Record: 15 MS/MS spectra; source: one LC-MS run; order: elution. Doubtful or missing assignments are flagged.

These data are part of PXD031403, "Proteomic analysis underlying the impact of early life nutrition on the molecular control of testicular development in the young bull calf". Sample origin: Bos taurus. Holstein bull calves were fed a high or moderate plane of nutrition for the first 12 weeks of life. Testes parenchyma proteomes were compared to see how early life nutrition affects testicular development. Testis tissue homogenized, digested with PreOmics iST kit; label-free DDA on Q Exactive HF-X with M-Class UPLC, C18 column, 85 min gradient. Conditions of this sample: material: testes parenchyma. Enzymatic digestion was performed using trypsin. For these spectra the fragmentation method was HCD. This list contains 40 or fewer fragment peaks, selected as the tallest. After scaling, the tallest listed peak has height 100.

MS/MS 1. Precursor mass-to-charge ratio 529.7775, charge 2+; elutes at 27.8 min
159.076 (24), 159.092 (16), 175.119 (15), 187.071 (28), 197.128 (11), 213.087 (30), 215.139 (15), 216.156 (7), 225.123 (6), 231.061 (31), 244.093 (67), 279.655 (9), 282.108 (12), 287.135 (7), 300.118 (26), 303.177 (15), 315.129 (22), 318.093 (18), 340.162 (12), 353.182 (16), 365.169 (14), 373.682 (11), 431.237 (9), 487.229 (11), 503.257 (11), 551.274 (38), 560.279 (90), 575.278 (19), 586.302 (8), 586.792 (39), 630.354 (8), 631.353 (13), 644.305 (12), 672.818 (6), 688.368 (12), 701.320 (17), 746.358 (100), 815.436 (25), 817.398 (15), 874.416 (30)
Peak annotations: 575.278: y5+, 688.368: y6+ +I, 225.123: b2-H2O+, 353.182: b3-H2O+, 215.139: a2+
Best candidate: ELQIANENK (prob. 90%)
Formula: C44H75N13O17
Monoisotopic mass: 1057.5404 Da
Precursor mass error: +0.1 ppm
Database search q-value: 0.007
Species: Bos taurus
Measured neutral mass: 1057.540 Da
Probably mixed in: DAGAWGAEQR (2+, m/z 530.74): 175.119: y1+, 187.071: b2+, 244.093: b3+, 303.177: y2+, 315.129: b4+, 503.257: y4+, 560.279: y5+, 746.358: y6+, 817.398: y7+, 874.416: y8+

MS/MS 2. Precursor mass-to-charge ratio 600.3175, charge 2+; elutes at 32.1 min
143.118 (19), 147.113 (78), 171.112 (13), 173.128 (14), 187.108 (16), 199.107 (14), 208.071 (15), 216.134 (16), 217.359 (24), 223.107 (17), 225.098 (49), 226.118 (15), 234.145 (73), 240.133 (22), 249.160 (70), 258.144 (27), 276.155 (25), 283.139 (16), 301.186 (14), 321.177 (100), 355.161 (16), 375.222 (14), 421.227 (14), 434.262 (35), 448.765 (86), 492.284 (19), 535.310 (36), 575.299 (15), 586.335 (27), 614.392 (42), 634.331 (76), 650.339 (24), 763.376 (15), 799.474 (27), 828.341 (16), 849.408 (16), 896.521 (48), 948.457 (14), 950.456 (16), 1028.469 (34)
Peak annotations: 147.113: y1+ +K, 234.145: y2+ +S, 614.392: y6+, 799.474: y8+ +GQ, 896.521: y9+ +P, 448.765: y9++, 492.284: y10++ +S, 216.134: y2-H2O+, 283.139: internal PGQ
Best candidate: ESSPGQGPLISK (prob. 99%)
Formula: C51H86N14O19
Monoisotopic mass: 1198.6194 Da
Precursor mass error: +0.9 ppm
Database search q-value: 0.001
Species: Bos taurus
Measured neutral mass: 1198.620 Da

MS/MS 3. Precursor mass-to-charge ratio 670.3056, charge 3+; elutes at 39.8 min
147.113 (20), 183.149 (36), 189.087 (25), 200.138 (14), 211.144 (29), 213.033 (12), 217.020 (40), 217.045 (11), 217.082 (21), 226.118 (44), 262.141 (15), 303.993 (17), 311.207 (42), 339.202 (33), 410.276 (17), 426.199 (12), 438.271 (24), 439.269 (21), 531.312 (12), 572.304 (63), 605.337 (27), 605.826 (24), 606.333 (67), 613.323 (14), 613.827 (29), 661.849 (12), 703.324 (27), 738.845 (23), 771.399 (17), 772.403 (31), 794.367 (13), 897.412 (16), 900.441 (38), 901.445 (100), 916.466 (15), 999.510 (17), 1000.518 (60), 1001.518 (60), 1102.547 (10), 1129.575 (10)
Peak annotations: 605.337: y5+, 916.466: y8+ +SSH, 1102.547: y9+ +W, 703.324: y12++ +SES, 738.845: y13++ +A, 217.082: b2+ +SE, 794.367: y14-NH3++, 189.087: a2+
Best candidate: SESTQASESWSSHPVYAR (prob. 90%)
Formula: C85H125N25O32
Monoisotopic mass: 2007.8922 Da
Precursor mass error: +1.4 ppm
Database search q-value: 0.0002
Species: Bos taurus
Measured neutral mass: 2007.895 Da
Probably mixed in: AGPLVEAQPNVDK (2+, m/z 669.36): 147.113: y1+, 226.118: b3+, 262.141: y2+, 339.202: b4+, 438.271: b5+, 572.304: y5+, 771.399: y7+, 900.441: y8+, 999.510: y9+

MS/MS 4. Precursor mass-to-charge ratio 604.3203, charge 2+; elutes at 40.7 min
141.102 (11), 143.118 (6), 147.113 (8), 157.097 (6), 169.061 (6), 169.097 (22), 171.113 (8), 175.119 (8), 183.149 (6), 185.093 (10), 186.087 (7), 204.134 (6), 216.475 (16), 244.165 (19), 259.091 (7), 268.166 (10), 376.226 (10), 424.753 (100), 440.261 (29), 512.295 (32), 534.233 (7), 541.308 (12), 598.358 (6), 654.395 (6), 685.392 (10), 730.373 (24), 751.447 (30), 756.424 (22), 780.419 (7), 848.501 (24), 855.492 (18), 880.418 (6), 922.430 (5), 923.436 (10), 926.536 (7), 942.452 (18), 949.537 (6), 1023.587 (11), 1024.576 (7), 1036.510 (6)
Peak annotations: 175.119: y1+ +R, 440.261: y4+ +PPA, 541.308: y5+ +T, 654.395: y6+ +L, 751.447: y7+ +P, 376.226: y7++, 848.501: y8+ +P, 424.753: y8++, 949.537: y9+ +T, 259.091: b2+ +EE, 141.102: internal PA-CO, 169.097: internal PA
Best candidate: EETPPLTPPAR (prob. 99%)
Formula: C53H86N14O18
Monoisotopic mass: 1206.6245 Da
Precursor mass error: +1.3 ppm
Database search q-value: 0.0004
Species: Bos taurus
Measured neutral mass: 1206.626 Da

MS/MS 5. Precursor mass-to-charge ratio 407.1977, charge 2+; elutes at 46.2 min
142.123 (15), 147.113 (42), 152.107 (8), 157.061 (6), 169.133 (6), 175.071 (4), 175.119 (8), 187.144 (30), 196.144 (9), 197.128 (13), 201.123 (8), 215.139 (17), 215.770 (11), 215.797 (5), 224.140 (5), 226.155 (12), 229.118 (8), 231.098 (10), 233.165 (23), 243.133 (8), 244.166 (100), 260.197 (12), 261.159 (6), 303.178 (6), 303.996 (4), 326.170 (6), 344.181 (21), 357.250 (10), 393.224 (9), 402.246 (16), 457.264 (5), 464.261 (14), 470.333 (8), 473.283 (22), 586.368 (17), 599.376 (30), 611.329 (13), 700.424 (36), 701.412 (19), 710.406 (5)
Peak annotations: 175.119: y1+ +R, 393.224: y3+ +AF, 464.261: y4+ +A, 611.329: y5+ +F, 175.071: a2+
Best candidate: SDFAAFR (prob. 90%)
Formula: C37H52N10O11
Monoisotopic mass: 812.3817 Da
Precursor mass error: -1.1 ppm
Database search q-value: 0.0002
Species: Bos taurus
Measured neutral mass: 812.381 Da
Probably mixed in: LTEIIPK (2+, m/z 407.26): 147.113: y1+, 215.139: b2+, 244.166: y2+, 344.181: b3+, 357.250: y3+, 457.264: b4+, 470.333: y4+, 599.376: y5+, 700.424: y6+

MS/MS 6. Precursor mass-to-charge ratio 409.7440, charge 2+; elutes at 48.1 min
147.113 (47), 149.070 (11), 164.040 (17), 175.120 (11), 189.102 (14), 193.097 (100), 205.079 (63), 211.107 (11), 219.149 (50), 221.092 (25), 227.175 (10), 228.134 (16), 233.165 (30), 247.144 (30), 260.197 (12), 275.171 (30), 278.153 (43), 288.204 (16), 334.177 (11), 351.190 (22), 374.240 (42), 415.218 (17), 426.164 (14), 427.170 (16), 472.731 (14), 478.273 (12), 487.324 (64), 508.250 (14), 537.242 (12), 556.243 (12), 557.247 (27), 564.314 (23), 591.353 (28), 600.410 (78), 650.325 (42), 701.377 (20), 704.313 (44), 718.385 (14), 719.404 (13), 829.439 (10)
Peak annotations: 147.113: y1+ +K, 260.197: y2+ +I, 478.273: y4+ +SM, 591.353: y5+ +I, 228.134: b2+ +VQ, 211.107: b2-NH3+
Best candidate: VQISMIK (prob. 90%)
Formula: C36H67N9O10S
Monoisotopic mass: 817.4732 Da
Precursor mass error: +0.3 ppm
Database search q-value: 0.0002
Species: Bos taurus
Measured neutral mass: 817.473 Da

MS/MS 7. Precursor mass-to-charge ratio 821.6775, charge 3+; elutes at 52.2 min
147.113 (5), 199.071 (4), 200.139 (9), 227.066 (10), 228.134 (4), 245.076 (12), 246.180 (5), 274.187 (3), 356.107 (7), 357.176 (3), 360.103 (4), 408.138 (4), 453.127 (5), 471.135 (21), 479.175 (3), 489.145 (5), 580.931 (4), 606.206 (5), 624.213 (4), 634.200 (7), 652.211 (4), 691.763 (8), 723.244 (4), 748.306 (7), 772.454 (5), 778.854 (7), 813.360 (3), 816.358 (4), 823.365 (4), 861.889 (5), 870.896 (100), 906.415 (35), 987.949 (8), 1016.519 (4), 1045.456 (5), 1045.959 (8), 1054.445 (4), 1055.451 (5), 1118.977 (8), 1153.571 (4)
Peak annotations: 147.113: y1+ +K, 246.180: y2+ +V, 772.454: y7+, 1016.519: y9+ +ED, 1153.571: y10+ +H, 778.854: y14++, 870.896: y16++ +PS, 906.415: y17++ +A, 987.949: y18++ +Y, 1045.456: y19++ +D, 245.076: b2+ +ED, 489.145: b4+ +ED, 652.211: b5+ +Y, 723.244: b6+ +A, 813.360: y15-H2O++, 861.889: y16-H2O++, 227.066: b2-H2O+, 356.107: b3-H2O+, 471.135: b4-H2O+, 634.200: b5-H2O+, 624.213: a5+, 357.176: internal NEL, 360.103: internal DED, 408.138: internal EDY, 479.175: internal EDYA, 1045.959: y19++ M+1
Best candidate: EDEDYAPSGGEC[Carbamidomethyl]HEDAVNELVK (prob. 99%)
Formula: C101H151N27O43S
Monoisotopic mass: 2462.0180 Da
Precursor mass error: -3.0 ppm
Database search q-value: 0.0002
Measured neutral mass: 2462.011 Da

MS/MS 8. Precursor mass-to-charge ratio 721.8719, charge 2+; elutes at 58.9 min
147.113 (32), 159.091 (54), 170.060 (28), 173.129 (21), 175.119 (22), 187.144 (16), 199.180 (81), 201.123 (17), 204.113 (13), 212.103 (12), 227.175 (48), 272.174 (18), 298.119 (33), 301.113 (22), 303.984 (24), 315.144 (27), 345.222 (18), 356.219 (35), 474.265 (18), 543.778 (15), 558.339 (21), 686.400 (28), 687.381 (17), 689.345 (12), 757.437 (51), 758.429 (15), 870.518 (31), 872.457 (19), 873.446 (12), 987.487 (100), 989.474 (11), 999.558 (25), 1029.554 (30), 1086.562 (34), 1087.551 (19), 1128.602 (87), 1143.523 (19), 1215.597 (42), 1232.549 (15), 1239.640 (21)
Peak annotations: 175.119: y1+ +R, 558.339: y5+, 686.400: y6+ +Q, 757.437: y7+ +A, 870.518: y8+ +L, 999.558: y9+ +E, 1128.602: y10+ +E, 315.144: b2+ +WQ, 1239.640: y11-NH3+, 298.119: b2-NH3+, 159.091: imm W
Best candidate: WQEELAQAQALR (prob. 99%)
Formula: C63H99N19O20
Monoisotopic mass: 1441.7314 Da
Precursor mass error: -1.5 ppm
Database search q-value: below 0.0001
Species: Bos taurus
Measured neutral mass: 1441.729 Da

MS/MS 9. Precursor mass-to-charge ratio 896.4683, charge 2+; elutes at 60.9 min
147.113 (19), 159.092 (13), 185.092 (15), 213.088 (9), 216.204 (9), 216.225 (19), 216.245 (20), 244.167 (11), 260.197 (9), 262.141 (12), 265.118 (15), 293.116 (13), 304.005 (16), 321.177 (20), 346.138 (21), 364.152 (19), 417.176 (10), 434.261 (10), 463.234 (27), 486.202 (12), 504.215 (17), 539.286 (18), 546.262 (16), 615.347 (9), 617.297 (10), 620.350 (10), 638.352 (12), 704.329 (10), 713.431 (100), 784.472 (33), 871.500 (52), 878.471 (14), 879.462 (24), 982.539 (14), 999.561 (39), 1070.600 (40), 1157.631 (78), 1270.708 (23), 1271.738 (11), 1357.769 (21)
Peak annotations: 713.431: y7+, 784.472: y8+ +A, 871.500: y9+ +S, 999.561: y10+ +Q, 1070.600: y11+ +A, 1157.631: y12+ +S, 1270.708: y13+ +L, 1357.769: y14+ +S, 293.116: b2+ +EY, 364.152: b3+ +A, 982.539: y10-NH3+, 346.138: b3-H2O+, 417.176: b4-H2O+, 504.215: b5-H2O+, 617.297: b6-H2O+, 704.329: b7-H2O+, 265.118: a2+
Best candidate: EYAASLSAQSAPGTAVLR (prob. 99%)
Formula: C77H126N22O27
Monoisotopic mass: 1790.9163 Da
Precursor mass error: +3.2 ppm
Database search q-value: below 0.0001
Species: Bos taurus
Measured neutral mass: 1790.922 Da

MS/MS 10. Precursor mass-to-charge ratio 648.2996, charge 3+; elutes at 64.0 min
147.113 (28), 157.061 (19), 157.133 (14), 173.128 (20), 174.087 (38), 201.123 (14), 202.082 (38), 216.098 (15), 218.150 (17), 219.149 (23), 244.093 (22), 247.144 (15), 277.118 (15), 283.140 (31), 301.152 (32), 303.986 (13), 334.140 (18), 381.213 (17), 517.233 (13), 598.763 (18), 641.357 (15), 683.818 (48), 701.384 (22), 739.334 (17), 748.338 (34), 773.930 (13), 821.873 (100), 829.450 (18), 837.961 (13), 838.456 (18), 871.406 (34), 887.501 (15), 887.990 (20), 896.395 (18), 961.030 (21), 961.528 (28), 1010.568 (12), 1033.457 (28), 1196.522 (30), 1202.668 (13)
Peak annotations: 147.113: y1+ +K, 218.150: y2+ +A, 381.213: y3+ +Y, 896.395: y7+, 1033.457: y8+ +H, 517.233: y8++, 1196.522: y9+ +Y, 598.763: y9++, 683.818: y11++ +GI, 748.338: y12++ +E, 821.873: y13++ +F, 871.406: y14++ +V, 202.082: b2+ +NS, 301.152: b3+ +V, 201.123: y2-NH3+, 739.334: y12-H2O++, 283.140: b3-H2O+, 174.087: a2+, 219.149: internal VF-CO, 247.144: internal VF, 277.118: internal FE, 334.140: internal FEG
Best candidate: NSVFEGIYHEQEEYAK (prob. 99%)
Formula: C87H123N21O30
Monoisotopic mass: 1941.8745 Da
Precursor mass error: +1.3 ppm
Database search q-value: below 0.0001
Species: Bos taurus
Measured neutral mass: 1941.877 Da

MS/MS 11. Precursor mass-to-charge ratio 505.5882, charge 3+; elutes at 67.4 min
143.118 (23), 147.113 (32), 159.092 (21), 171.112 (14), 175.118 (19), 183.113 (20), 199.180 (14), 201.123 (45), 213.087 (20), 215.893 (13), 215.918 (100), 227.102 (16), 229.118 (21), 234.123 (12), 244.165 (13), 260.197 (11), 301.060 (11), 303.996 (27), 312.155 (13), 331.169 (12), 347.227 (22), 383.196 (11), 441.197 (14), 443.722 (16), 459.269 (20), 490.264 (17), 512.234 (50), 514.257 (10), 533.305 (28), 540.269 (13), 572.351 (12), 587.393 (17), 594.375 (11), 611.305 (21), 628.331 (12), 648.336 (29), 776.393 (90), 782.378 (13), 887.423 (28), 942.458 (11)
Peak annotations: 147.113: y1+ +K, 260.197: y2+ +L, 347.227: y3+ +S, 533.305: y4+ +W, 648.336: y5+ +D, 776.393: y7+ +GA, 383.196: b4+, 512.234: b5+ +E, 611.305: b6+ +V, 887.423: y8-NH3+, 443.722: y8-H2O++, 312.155: internal PDV, 441.197: internal PDVE, 540.269: internal PDVEV, 159.092: imm W
Best candidate: APDVEVQGADWSLK (prob. 99%)
Formula: C67H103N17O23
Monoisotopic mass: 1513.7413 Da
Precursor mass error: +1.0 ppm
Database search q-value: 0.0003
Species: Bos taurus
Measured neutral mass: 1513.743 Da

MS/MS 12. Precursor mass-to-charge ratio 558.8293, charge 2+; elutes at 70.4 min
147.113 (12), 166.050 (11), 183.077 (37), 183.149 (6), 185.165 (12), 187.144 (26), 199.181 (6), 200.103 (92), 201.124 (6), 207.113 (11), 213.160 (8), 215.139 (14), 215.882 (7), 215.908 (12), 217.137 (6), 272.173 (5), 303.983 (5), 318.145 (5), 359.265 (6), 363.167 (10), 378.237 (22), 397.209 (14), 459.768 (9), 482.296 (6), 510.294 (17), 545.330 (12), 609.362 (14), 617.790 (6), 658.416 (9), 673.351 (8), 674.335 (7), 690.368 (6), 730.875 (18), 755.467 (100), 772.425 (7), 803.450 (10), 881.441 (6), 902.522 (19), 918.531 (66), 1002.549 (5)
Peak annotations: 147.113: y1+ +K, 690.368: y6+, 803.450: y7+ +L, 902.522: y8+ +V, 215.139: b2+ +TI, 187.144: a2+
Best candidate: TIVLLDSVEK (prob. 90%)
Formula: C50H89N11O17
Monoisotopic mass: 1115.6438 Da
Precursor mass error: +0.2 ppm
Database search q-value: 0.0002
Species: Bos taurus
Measured neutral mass: 1115.644 Da
Probably mixed in: AQYPIADLVK (2+, m/z 559.32): 200.103: b2+, 359.265: y3+, 363.167: b3+, 545.330: y5+, 658.416: y6+, 755.467: y7+, 918.531: y8+

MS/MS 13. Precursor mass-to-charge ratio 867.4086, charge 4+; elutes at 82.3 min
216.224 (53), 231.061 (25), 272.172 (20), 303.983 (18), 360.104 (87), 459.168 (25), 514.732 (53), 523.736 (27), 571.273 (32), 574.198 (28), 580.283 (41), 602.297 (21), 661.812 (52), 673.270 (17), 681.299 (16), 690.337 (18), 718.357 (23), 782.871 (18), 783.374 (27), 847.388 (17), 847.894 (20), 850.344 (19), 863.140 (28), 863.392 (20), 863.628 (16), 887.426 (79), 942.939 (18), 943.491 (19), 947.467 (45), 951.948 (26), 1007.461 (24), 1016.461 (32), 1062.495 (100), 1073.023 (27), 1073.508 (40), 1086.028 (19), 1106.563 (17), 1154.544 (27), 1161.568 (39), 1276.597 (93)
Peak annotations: 1106.563: y10+, 887.426: y17++, 951.948: y18++ +E, 1016.461: y19++ +E, 1073.023: y20++ +L, 1154.544: y21++ +Y, 523.736: b8++, 580.283: b9++ +L, 661.812: b10++ +Y, 718.357: b11++ +L, 782.871: b12++ +E, 847.388: b13++ +E, 942.939: y18-H2O++, 1007.461: y19-H2O++, 514.732: b8-H2O++, 571.273: b9-H2O++, 863.140: precursor-NH3++++, 783.374: b12++ M+1, 847.894: b13++ M+1, 863.392: precursor-NH3++++ M+1
Best candidate: DERPHFYTLYLEEPDSSGHSYGPVSSEVIR (prob. 60%)
Measured neutral mass: 3465.605 Da

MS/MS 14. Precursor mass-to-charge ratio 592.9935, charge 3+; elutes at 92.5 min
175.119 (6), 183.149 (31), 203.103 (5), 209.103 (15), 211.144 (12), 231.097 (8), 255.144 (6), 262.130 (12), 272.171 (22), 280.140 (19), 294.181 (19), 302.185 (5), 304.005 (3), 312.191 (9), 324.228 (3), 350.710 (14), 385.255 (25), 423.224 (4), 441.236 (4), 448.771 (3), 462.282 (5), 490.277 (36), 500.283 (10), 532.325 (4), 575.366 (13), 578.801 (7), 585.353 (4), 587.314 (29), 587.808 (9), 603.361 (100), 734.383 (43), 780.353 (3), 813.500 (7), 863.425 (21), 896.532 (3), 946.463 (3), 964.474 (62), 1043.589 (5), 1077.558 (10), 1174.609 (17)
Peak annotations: 175.119: y1+ +R, 272.171: y2+ +P, 385.255: y3+ +I, 500.283: y4+ +D, 587.314: y5+ +S, 734.383: y6+ +F, 863.425: y7+ +E, 964.474: y8+ +T, 1077.558: y9+ +I, 1174.609: y10+ +P, 587.808: y10++, 209.103: b2+ +HA, 280.140: b3+ +A, 490.277: b5+ +PI, 603.361: b6+ +L, 302.185: b6++, 350.710: b7++ +P, 813.500: b8+ +I, 1043.589: b10+ +TE, 255.144: y2-NH3+, 946.463: y8-H2O+, 578.801: y10-H2O++, 262.130: b3-H2O+, 585.353: b6-H2O+, 896.532: b9-H2O+, 448.771: b9-H2O++, 462.282: a5+, 575.366: a6+, 183.149: internal PI-CO, 203.103: internal TE-CO, 211.144: internal PI, 231.097: internal TE, 294.181: internal PIT-H2O, 312.191: internal PIT, 324.228: internal PIL, 441.236: internal PITE
Best candidate: HAAPILPITEFSDIPR (prob. 99%)
Formula: C82H129N21O23
Monoisotopic mass: 1775.9570 Da
Precursor mass error: +0.9 ppm
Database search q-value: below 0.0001
Species: Bos taurus
Measured neutral mass: 1775.959 Da

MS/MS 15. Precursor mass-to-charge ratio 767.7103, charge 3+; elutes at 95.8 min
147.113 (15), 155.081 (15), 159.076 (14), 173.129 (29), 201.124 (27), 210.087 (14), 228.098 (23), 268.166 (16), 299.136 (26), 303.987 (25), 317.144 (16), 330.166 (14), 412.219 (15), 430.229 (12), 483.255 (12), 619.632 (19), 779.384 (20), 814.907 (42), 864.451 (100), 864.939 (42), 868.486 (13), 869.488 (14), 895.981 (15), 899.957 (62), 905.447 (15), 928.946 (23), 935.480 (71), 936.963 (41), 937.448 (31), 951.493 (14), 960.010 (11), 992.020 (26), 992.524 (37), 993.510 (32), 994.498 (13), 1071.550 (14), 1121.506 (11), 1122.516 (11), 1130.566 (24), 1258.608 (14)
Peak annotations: 147.113: y1+ +K, 814.907: y13++, 201.124: b2+ +TV, 330.166: b3+ +E, 173.129: a2+
Best candidate: TVEVPM[Oxidation]MTLDLETPYFRDK (prob. 80%); TVEVPMM[Oxidation]TLDLETPYFRDK (prob. 10%)
Positional isomers that this scan does not fully resolve.
Species: Bos taurus
Measured neutral mass: 2300.109 Da